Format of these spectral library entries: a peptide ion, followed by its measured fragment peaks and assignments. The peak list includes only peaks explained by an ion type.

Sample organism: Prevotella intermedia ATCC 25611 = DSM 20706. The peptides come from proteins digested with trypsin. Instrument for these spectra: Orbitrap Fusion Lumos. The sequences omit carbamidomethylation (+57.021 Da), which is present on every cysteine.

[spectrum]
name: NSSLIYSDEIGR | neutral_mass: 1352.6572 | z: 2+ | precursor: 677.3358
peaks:
136.076/22 imm(Y)
158.092/10 y1-17
173.128/13 internal SL-28
174.087/17 a2
175.119/14 y1
201.123/11 internal SL
202.082/54 b2
271.104/48 b3-18
289.114/15 b3
345.224/12 y3
384.188/40 b4-18
402.197/15 b4
474.267/49 y4
589.294/39 y5
839.390/100 y7
952.473/77 y8
1065.557/19 y9
1152.590/22 y10
Est. probability: 99%